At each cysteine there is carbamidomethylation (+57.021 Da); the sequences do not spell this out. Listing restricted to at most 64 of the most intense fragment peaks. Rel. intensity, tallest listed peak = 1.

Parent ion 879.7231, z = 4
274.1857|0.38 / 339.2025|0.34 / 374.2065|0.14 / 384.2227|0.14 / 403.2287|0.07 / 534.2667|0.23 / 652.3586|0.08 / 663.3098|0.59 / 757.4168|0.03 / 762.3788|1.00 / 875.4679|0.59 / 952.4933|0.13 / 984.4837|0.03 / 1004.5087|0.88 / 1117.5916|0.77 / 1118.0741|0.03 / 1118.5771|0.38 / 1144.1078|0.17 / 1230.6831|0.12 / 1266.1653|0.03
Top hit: QVGVPYIVVFLNKADLVDDAELLELVEMEVR
Confidence in the match: 90%
Runners-up: none close
Formula: C160H259N37O49S
Calculated mass: 3514.8633 Da
Error: -0.0 ppm
Explained intensity: 81%
Bonds covered: 11 of 30
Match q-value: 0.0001
Order not shown by the fragments: Q1-V4, P5-I7, V8-E21, V30-R31
Peaks accounted for:
274.1857 y2
374.2065 int PYI
384.2227 b4
403.2287 y3
534.2667 y4
663.3098 y5
757.4168 b7
762.3788 y6
875.4679 y7
1004.5087 y8
1117.5916 y9
1230.6831 y10

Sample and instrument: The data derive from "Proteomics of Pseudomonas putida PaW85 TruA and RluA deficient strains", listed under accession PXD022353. Sample origin: Pseudomonas putida KT2440. Conditions of this sample: strain: PaW85 (KT2440 isogenic); material: whole cells; genotype: truA deletion; medium: M9 glucose + casamino acids; time: mid-log phase. Proteins were subjected to digestion with trypsin. Run on LTQ Orbitrap XL.